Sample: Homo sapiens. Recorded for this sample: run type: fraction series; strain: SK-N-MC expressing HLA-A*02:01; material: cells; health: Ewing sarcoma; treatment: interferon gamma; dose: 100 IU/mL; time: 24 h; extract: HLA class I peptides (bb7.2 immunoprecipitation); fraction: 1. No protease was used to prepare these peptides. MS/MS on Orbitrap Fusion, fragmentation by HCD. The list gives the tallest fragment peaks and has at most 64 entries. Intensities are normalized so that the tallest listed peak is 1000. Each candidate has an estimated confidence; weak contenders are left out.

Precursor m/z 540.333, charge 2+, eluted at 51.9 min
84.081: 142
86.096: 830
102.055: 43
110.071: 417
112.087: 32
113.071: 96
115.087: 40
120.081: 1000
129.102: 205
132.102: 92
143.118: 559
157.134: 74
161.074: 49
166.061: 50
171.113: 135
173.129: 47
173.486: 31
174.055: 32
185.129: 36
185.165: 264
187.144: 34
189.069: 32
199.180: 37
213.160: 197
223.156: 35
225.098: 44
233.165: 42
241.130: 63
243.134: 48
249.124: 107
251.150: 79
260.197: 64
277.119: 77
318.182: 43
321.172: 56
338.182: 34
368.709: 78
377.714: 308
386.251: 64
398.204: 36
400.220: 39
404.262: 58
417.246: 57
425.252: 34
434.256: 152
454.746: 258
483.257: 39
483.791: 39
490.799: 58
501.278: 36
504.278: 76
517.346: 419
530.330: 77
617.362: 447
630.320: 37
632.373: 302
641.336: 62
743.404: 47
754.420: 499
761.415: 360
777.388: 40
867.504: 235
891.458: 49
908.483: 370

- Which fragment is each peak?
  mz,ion
132.102,y1
417.246,y3
530.330,y4
617.362,y5
754.420,y6
377.714,y6 2+
867.504,y7
434.256,y7 2+
490.799,y8 2+
213.160,b2
243.134,y2-H2O
400.220,y3-NH3
368.709,y6-H2O 2+
425.252,y7-H2O 2+
185.165,a2
223.156,internal-IH-CO
225.098,internal-HS
251.150,internal-IH
338.182,internal-IHS
86.096,Imm-L/I
102.055,Imm-E
110.071,Imm-H
112.087,Imm-R-NH3

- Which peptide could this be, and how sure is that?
  VLIHSIREI, 99%

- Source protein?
  Diacylglycerol kinase delta (DGKD, Q16760), residues 990 to 998.